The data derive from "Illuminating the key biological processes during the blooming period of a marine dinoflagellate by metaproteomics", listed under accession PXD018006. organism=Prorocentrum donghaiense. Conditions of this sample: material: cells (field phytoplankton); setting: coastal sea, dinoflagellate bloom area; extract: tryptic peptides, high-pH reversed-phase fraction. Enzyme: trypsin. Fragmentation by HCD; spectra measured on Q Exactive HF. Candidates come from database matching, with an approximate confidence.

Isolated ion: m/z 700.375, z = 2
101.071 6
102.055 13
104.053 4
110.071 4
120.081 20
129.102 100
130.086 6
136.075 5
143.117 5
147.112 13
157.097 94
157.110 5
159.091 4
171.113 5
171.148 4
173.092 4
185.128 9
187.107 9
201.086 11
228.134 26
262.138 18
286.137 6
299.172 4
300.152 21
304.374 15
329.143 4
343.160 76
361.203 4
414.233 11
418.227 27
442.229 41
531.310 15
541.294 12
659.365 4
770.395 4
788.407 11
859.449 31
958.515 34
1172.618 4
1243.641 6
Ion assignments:
* 147.112 = y1
* 262.138 = y2
* 361.203 = y3
* 418.227 = y4
* 531.310 = y5
* 659.365 = y6
* 788.407 = y7
* 859.449 = y8
* 958.515 = y9
* 1172.618 = y11
* 1243.641 = y12
* 157.097 = b1
* 228.134 = b2
* 343.160 = b3
* 442.229 = b4
* 541.294 = b5
* 130.086 = y1-NH3
* 770.395 = y7-H2O
* 129.102 = a1
* 414.233 = a4
* 143.117 = int VA-CO
* 171.113 = int VA
* 173.092 = int AE-CO
* 201.086 = int AE
* 286.137 = int ADV
* 299.172 = int QLG
* 300.152 = int VAE
* 329.143 = int AEQ
* 101.071 = immonium Q
* 102.055 = immonium E
Proposed sequence: [+43.0058]-IADVVAEQLGVDK
Probability correct: 90%
Close rivals: none
PTMs: carbamylation on the N-terminus; Cleavages seen: 12 of 12; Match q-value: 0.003; Residues the ladder does not order: none